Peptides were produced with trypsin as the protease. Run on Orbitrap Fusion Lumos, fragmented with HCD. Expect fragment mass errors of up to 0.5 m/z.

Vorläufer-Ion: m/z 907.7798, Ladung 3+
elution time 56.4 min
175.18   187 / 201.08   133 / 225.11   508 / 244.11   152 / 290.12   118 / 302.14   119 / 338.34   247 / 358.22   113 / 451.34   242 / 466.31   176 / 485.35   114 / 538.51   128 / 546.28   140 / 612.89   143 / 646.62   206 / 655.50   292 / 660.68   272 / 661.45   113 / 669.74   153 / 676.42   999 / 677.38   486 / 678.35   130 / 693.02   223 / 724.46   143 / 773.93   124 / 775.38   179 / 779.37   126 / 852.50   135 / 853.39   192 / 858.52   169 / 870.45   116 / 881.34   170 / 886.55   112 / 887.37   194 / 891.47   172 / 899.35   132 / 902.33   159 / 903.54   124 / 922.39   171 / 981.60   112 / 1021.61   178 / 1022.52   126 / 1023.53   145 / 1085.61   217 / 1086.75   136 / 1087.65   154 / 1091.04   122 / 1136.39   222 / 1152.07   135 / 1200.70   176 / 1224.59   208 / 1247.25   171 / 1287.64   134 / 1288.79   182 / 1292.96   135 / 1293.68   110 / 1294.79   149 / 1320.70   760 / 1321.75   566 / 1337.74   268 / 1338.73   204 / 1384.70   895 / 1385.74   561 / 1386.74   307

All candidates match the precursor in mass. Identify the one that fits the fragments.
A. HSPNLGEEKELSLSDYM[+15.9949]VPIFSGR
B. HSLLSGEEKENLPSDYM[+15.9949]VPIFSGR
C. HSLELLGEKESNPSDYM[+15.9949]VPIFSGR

B. Totals of matched b and y ions: 16 for A, 26 for B and 18 for C.

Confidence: 99%
Fragment ions: 175.18 -> y(1), 225.11 -> b(2), 302.14 -> y(3)-NH3, 338.34 -> b(3), 451.34 -> b(4), 466.31 -> y(4), 612.89 -> b(11)^2, 676.42 -> y(6), 677.38 -> y(6) 13C, 693.02 -> y(12)^2, 724.46 -> b(7), 775.38 -> y(7), 853.39 -> b(8), 891.47 -> b(16)-H2O^2, 922.39 -> y(8), 981.60 -> b(9), 1023.53 -> b(18)^2, 1085.61 -> y(9), 1086.75 -> y(9) 13C, 1136.39 -> y(20)^2, 1200.70 -> y(10), 1224.59 -> b(11), 1287.64 -> y(11), 1292.96 -> y(23)^2, 1337.74 -> b(12), 1338.73 -> b(12) 13C, 1384.70 -> y(12), 1385.74 -> y(12) 13C